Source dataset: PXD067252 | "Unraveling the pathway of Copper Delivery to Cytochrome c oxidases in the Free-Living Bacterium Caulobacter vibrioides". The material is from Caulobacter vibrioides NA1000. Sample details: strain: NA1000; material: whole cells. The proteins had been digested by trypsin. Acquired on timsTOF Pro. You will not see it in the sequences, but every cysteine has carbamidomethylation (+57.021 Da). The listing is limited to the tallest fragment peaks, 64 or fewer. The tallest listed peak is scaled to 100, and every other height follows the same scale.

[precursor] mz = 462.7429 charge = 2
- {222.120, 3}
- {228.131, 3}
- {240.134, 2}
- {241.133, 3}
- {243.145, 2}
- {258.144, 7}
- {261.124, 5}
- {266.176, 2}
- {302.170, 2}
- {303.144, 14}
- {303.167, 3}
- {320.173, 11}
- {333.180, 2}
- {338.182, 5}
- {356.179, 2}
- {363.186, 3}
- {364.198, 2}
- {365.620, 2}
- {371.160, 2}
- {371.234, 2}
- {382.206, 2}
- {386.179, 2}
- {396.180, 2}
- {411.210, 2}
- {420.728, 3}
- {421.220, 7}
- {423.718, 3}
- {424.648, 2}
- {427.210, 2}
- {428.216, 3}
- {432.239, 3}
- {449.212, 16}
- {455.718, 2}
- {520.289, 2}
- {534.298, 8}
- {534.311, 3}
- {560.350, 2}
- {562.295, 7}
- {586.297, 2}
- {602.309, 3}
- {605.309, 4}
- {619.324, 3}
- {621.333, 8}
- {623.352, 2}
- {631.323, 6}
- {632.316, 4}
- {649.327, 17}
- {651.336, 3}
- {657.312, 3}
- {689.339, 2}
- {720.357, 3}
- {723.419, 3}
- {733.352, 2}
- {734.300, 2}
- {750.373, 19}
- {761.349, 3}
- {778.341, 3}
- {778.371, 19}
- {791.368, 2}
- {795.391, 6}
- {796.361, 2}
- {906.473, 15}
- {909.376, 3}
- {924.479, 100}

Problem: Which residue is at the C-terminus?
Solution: Lysine, written K.

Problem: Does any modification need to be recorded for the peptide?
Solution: No reportable modification.

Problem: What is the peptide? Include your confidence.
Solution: YRELSEK
Confidence: 0.99
Other contenders: -

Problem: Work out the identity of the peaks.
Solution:
- 258.144: y2-H2O
- 303.144: b2-NH3
- 320.173: b2
- 363.186: y3
- 421.220: a3
- 449.212: b3
- 534.298: a4
- 562.295: b4
- 605.309: y5
- 621.333: a5
- 631.323: b5-H2O
- 649.327: b5
- 750.373: a6
- 761.349: b6-NH3
- 778.371: b6
- 924.479: parent

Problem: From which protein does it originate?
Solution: Phospho-2-dehydro-3-deoxyheptonate aldolase (CCNA_02385, A0A0H3CBY3), residues 200 to 206.

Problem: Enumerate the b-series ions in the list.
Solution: b2, b3, b4, b5 and b6.

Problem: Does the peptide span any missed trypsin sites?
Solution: Total missed: 1 (after R2).

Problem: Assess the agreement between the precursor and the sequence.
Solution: With a calculated m/z of 462.7429, the error comes to 0.0 ppm.